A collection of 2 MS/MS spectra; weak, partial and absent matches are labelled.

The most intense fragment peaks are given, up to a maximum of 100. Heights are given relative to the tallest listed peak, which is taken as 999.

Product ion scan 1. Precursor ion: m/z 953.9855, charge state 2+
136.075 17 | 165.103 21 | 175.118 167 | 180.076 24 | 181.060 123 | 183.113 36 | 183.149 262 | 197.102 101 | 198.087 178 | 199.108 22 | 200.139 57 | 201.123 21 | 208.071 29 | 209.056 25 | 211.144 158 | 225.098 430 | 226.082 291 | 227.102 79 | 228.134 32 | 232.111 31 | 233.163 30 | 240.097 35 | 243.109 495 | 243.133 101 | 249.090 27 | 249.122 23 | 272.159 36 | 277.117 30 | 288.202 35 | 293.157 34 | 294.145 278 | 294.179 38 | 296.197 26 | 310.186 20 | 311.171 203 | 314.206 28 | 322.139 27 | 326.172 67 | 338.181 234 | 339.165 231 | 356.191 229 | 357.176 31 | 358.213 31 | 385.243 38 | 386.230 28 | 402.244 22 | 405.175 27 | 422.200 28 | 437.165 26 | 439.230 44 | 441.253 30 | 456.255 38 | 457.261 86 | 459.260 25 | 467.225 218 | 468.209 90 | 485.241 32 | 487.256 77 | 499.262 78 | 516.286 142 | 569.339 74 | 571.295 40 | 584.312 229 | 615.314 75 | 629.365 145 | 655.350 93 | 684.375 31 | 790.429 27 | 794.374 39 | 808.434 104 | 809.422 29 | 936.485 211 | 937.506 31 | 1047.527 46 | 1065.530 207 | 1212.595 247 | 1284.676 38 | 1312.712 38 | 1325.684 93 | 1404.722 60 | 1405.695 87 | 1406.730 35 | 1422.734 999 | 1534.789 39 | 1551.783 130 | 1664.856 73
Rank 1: no confident match
Precursor neutral mass: 1905.956 Da

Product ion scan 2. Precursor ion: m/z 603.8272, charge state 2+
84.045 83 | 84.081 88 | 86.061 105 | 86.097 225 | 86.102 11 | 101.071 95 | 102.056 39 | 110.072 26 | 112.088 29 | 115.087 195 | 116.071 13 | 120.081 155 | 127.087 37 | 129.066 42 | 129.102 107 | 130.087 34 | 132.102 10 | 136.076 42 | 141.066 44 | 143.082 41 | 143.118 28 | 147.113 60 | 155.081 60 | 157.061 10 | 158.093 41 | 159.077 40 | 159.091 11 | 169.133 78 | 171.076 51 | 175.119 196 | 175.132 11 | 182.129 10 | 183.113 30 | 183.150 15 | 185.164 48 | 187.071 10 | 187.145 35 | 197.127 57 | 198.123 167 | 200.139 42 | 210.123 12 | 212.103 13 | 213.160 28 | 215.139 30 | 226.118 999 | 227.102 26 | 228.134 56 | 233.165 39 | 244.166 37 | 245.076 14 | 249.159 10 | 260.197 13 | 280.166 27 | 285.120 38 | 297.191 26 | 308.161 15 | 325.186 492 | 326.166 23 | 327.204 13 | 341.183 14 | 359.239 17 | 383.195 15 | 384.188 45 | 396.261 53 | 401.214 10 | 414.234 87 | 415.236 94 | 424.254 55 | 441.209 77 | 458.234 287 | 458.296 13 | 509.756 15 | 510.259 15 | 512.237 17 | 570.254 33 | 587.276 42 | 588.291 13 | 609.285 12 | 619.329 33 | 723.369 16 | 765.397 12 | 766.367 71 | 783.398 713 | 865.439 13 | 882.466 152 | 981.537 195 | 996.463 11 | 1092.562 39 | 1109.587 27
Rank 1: PQVVPVEGPER
Match confidence: 99%
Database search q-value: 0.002 | Protein's organism: Homo sapiens | Precursor neutral mass: 1205.640 Da
Marked peaks: 175.119 (y(1)); 401.214 (y(3)); 458.234 (y(4)); 587.276 (y(5)); 783.398 (y(7)); 882.466 (y(8)); 981.537 (y(9)); 1109.587 (y(10)); 226.118 (b(2)); 325.186 (b(3)); 424.254 (b(4)); 158.093 (y(1)-NH3); 384.188 (y(3)-NH3); 441.209 (y(4)-NH3); 570.254 (y(5)-NH3); 766.367 (y(7)-NH3); 383.195 (y(7)-H2O 2+); 865.439 (y(8)-NH3); 1092.562 (y(10)-NH3); 308.161 (b(3)-NH3); 198.123 (a(2)); 297.191 (a(3)); 396.261 (a(4)); 127.087 (internal GP-CO); 155.081 (internal GP); 159.077 (internal EG-CO); 169.133 (internal VP-CO); 187.071 (internal EG); 197.127 (internal VP); 200.139 (internal QV-CO); 227.102 (internal PE); 228.134 (internal QV); 327.204 (internal QVV); 609.285 (internal PVEGPE); 84.045 (imm E-H2O); 101.071 (imm Q); 102.056 (imm E); 112.088 (imm R-NH3)

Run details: Organism(s): Homo sapiens. Cryo-milled skin was extracted step-wise into a cellular fraction (NaCl/CHAPS), a soluble ECM fraction (chaotrope) and an insoluble ECM fraction (CNBr digest). Each fraction was digested by FASP with trypsin and analysed by nanoLC C18 120-min gradient on an LTQ Orbitrap Velos with top-20 CID. Sample details: material: skin, inner arm (sun-protected). The peptides result from digestion with trypsin. Recorded on LTQ Orbitrap Velos.